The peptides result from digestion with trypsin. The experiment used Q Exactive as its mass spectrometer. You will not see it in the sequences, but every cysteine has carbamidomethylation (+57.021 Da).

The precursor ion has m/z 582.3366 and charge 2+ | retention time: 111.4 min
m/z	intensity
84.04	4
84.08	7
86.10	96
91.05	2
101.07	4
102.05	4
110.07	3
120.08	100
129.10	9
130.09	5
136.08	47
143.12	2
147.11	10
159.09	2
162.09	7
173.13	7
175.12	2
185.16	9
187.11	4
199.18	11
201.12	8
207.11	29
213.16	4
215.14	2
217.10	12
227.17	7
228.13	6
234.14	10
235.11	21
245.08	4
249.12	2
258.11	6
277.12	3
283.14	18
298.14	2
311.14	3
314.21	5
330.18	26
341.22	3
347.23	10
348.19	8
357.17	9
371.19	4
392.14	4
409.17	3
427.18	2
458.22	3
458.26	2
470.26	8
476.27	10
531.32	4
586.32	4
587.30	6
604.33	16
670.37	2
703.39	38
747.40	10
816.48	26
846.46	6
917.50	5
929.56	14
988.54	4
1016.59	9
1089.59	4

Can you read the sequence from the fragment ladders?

The precursor's neutral mass is 1162.659 Da, given m/z 582.3366 and charge 2+.

In the y series, reading runs from the C-terminus and begins at water plus a proton (19.018):
y1 147.11: +128.09 = K
y2 234.14: +87.03 = S
y3 347.23: +113.09 = L/I
y4 476.27: +129.04 = E
y5 604.33: +128.06 = Q
y6 703.39: +99.06 = V
y7 816.48: +113.09 = L/I
y8 929.56: +113.08 = L/I
y9 1016.59: +87.03 = S
From the final y ion to the whole peptide (MH+): 147.08 = F

b series, read from the N-terminus, beginning at a proton (1.007):
b2 235.11: +234.10 = maybe A + Y, or F + S, or H + P; order not shown
b3 348.19: +113.08 = L/I

Matched peptide: FSLLVQELSK. Calculated mass: 1162.660 Da. The steps do not tell L from I, so the letters chosen there are not shown by the ladders.

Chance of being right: 99%
Fragment ions:
147.11 y1
234.14 y2
347.23 y3
476.27 y4
604.33 y5
703.39 y6
816.48 y7
929.56 y8
1016.59 y9
235.11 b2
348.19 b3
129.10 y1-H2O
130.09 y1-NH3
458.26 y4-H2O
586.32 y5-H2O
587.30 y5-NH3
217.10 b2-H2O
330.18 b3-H2O
207.11 a2
173.13 int. SL-CO
185.16 int. LV-CO
199.18 int. LL-CO
201.12 int. SL
213.16 int. LV
227.17 int. LL
228.13 int. VQ
258.11 int. QE
314.21 int. SLL
341.22 int. LVQ
357.17 int. VQE
371.19 int. QEL
458.22 int. QELS
470.26 int. LVQE
84.04 immonium E-H2O
84.08 immonium K-NH3
86.10 immonium L/I
101.07 immonium Q
102.05 immonium E
120.08 immonium F